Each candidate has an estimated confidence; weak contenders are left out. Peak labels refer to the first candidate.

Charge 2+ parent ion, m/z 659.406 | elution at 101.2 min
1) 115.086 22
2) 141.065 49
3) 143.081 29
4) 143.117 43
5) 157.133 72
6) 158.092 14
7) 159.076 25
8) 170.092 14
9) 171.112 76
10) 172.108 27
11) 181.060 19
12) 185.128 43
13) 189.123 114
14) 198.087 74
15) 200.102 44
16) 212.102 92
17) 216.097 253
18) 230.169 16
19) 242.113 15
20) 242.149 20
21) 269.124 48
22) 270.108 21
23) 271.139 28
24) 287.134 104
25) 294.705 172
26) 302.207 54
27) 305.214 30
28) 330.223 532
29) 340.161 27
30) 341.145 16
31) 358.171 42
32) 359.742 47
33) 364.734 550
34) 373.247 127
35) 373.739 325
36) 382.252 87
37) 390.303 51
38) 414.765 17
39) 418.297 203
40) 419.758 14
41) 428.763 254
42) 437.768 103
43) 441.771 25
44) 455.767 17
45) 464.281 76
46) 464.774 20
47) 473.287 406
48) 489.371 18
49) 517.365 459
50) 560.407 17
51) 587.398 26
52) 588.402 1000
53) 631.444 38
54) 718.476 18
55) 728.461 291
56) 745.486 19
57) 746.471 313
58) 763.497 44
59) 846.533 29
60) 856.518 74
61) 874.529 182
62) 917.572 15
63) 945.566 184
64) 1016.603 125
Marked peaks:
mz,ion
115.086,internal-AA-28
141.065,internal-AS-18
143.081,internal-AA
157.133,internal-AL-28
159.076,internal-AS
171.112,y_2-18
172.108,internal-QA-28
185.128,internal-AL
189.123,y_2
198.087,internal-SQ-18
200.102,internal-QA
216.097,internal-SQ
242.149,internal-VAA
269.124,internal-ASQ-18
271.139,internal-QAA
287.134,internal-ASQ
302.207,y_3
305.214,whole tag
358.171,internal-AASQ
373.247,y_4
390.303,a_1
418.297,b_1
489.371,a_2
517.365,b_2
560.407,a_3
588.402,b_3
718.476,a_5
728.461,b_5-18
746.471,b_5
846.533,a_6
856.518,b_6-18
874.529,b_6
917.572,a_7
945.566,b_7
1016.603,b_8
Possible sequences: {"[TMTpro]-LVAASQAALGL": 0.99}
Modifications: a TMTpro tag on the N-terminus
Chemical formula: C53[13C]7H105N13[15N]2O17
Bonds covered: 8 of 10
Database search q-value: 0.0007
Precursor neutral mass: 1316.797 Da

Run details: Sample species: Homo sapiens. Digested with trypsin. Spectra were acquired by HCD fragmentation; the instrument was Orbitrap Exploris 480.